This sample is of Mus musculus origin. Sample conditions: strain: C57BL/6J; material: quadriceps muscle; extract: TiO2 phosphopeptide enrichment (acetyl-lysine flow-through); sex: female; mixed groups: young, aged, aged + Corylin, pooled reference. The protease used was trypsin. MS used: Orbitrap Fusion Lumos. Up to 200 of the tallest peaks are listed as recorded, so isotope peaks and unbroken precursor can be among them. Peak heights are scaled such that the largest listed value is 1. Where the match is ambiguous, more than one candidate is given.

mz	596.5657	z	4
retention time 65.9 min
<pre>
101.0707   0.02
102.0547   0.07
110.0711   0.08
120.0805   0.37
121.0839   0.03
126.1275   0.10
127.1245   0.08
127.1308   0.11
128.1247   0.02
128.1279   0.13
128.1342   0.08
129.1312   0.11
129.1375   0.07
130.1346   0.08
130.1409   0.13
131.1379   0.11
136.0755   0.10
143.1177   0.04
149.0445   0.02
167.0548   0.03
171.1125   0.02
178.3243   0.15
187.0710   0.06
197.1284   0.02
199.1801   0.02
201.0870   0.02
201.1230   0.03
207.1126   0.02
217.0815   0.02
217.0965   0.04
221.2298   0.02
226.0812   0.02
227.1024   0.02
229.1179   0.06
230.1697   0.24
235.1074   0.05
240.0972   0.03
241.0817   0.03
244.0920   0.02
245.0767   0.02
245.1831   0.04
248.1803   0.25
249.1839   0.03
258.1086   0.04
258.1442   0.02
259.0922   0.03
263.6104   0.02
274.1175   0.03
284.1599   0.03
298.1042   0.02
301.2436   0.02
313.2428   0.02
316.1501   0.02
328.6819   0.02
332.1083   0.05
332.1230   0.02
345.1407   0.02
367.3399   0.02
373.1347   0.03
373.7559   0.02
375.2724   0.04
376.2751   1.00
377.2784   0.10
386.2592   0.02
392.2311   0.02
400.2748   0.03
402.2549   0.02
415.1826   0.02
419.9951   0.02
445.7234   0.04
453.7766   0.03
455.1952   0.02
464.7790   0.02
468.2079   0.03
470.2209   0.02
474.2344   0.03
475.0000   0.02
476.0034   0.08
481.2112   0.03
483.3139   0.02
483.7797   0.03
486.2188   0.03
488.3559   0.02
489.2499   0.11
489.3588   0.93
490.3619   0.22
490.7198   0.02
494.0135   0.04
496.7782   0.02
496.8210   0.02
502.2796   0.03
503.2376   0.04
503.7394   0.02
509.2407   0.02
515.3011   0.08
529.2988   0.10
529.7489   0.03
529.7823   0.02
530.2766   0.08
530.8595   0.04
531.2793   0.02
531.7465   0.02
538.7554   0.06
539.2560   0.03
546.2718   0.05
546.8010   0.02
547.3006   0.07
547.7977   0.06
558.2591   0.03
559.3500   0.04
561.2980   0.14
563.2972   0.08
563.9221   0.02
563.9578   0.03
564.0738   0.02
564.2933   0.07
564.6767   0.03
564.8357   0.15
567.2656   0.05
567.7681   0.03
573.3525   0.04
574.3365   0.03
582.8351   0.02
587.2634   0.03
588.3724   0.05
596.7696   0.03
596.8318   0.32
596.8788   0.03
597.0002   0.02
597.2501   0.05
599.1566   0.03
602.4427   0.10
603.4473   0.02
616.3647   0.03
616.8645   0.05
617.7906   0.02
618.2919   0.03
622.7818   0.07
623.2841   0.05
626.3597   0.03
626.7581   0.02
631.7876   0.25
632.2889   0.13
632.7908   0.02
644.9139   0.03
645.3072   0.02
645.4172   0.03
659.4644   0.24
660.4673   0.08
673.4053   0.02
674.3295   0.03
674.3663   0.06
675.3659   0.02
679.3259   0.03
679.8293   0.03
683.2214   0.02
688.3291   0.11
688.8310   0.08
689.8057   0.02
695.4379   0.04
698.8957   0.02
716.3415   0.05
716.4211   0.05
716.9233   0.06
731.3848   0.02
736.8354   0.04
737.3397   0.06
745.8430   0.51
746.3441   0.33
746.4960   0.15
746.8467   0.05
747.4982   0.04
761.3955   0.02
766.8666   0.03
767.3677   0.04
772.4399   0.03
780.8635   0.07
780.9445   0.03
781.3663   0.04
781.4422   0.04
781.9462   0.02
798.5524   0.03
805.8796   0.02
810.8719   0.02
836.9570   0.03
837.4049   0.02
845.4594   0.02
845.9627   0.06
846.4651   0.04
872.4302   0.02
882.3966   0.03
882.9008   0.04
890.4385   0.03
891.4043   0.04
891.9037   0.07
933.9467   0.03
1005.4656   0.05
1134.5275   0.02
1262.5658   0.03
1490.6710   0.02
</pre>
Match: SGDGK[TMT6plex]SEDAGELDFSGLLK[TMT6plex]
Probability: 0.99
Not ruled out: none found
Modifications: a TMT 6/10/11-plex tag on K5 and a TMT 6/10/11-plex tag on K19 | Elemental formula: C97[13C]8H169N23[15N]2O37 | Mass error: +0.7 ppm | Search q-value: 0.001 | From protein: Myosin-binding protein C, fast-type (Mybpc2, Q5XKE0) | Species: Mus musculus | Neutral mass: 2382.234 Da | Order not fixed by the main ion series: S1-K5
Matched peaks:
102.0547: E immonium
120.0805: F immonium
121.0839: F immonium isotope
126.1275: tag reporter
127.1245: tag reporter
127.1308: tag reporter
128.1247: tag reporter
128.1279: tag reporter
128.1342: tag reporter
129.1312: tag reporter
129.1375: tag reporter
130.1346: tag reporter
130.1409: tag reporter
131.1379: tag reporter
143.1177: int GL-CO
171.1125: int GL
187.0710: int DA
201.1230: int LD-CO
207.1126: int FS-CO
217.0815: int SE
217.0965: int FS-H2O
229.1179: int LD
230.1697: cleaved tag
235.1074: int FS
240.0972: int AGE-H2O
244.0920: int DAG
245.0767: int ED
245.1831: y(2)²⁺
258.1086: int AGE
258.1442: int SGL
328.6819: b(5)-H2O²⁺
332.1083: int SED
373.1347: int EDAG
373.7559: y(5)²⁺
376.2751: y(1)
377.2784: y(1) isotope
415.1826: int GELD
445.7234: b(7)²⁺
489.3588: y(2)
490.3619: y(2) isotope
503.2376: b(8)²⁺
503.7394: b(8)²⁺ isotope
529.7489: b(9)-H2O²⁺
538.7554: b(9)²⁺
539.2560: b(9)²⁺ isotope
558.2591: b(10)-H2O²⁺
567.2656: b(10)²⁺
567.7681: b(10)²⁺ isotope
574.3365: int K[TMT6plex]SE
602.4427: y(3)
603.4473: y(3) isotope
622.7818: b(11)-H2O²⁺
623.2841: b(11)-H2O²⁺ isotope
631.7876: b(11)²⁺
632.2889: b(11)²⁺ isotope
632.7908: b(11)²⁺ 2nd isotope
659.4644: y(4)
660.4673: y(4) isotope
674.3663: b(5)
675.3659: b(5) isotope
679.3259: b(12)-H2O²⁺
679.8293: b(12)-H2O²⁺ isotope
688.3291: b(12)²⁺
688.8310: b(12)²⁺ isotope
736.8354: b(13)-H2O²⁺
737.3397: b(13)-H2O²⁺ isotope
745.8430: b(13)²⁺
746.3441: b(13)²⁺ isotope
746.4960: y(5)
746.8467: b(13)²⁺ 2nd isotope
747.4982: y(5) isotope
761.3955: b(6)
872.4302: b(7)-H2O
882.3966: b(16)-H2O²⁺
882.9008: b(16)-H2O²⁺ isotope
890.4385: b(7)
891.4043: b(16)²⁺
891.9037: b(16)²⁺ isotope
1005.4656: b(8)
1262.5658: b(11)
1490.6710: b(13)